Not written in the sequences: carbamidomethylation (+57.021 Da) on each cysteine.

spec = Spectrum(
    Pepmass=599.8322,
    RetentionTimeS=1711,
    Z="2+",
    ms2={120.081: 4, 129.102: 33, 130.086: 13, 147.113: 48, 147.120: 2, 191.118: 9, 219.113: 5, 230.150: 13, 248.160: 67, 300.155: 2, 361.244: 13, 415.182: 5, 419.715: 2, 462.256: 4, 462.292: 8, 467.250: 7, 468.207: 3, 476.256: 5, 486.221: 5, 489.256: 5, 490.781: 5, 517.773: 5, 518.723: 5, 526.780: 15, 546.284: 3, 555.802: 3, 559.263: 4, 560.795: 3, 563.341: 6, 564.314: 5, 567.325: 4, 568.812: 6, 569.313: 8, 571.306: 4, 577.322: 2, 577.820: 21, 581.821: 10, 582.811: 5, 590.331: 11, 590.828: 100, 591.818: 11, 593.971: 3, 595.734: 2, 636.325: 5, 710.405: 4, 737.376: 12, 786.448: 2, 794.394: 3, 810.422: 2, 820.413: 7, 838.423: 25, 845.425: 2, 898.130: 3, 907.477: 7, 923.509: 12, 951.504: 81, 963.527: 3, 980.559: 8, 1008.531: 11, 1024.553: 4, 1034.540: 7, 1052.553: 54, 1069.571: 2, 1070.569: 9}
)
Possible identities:
1. AFNRFTTLTK [almost certain]
Modified residues: none
Theoretical neutral mass: 1197.6506 Da
Precursor mass error: -0.6 ppm
Bond coverage: 8 of 9
Precursor neutral mass: 1197.650 Da
Order not shown by the fragments: N3-R4
Annotated peaks: 147.113 y_1; 248.160 y_2; 361.244 y_3; 462.292 y_4; 563.341 y_5; 710.405 y_6; 980.559 y_8; 490.781 y_8(2+); 564.314 y_9(2+); 219.113 b_2; 489.256 b_4; 636.325 b_5; 737.376 b_6; 838.423 b_7; 419.715 b_7(2+); 951.504 b_8; 476.256 b_8(2+); 1052.553 b_9; 526.780 b_9(2+); 129.102 y_1-H2O; 130.086 y_1-NH3; 230.150 y_2-H2O; 963.527 y_8-NH3; 555.802 y_9-NH3(2+); 820.413 b_7-H2O; 467.250 b_8-H2O(2+); 1034.540 b_9-H2O; 517.773 b_9-H2O(2+); 191.118 a_2; 810.422 a_7; 923.509 a_8; 1024.553 a_9; 590.828 precursor-H2O(2+); 120.081 immonium F

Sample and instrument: Sample details: run type: standard. Note that fragmentation was by HCD. Origin: chemical peptide synthesis.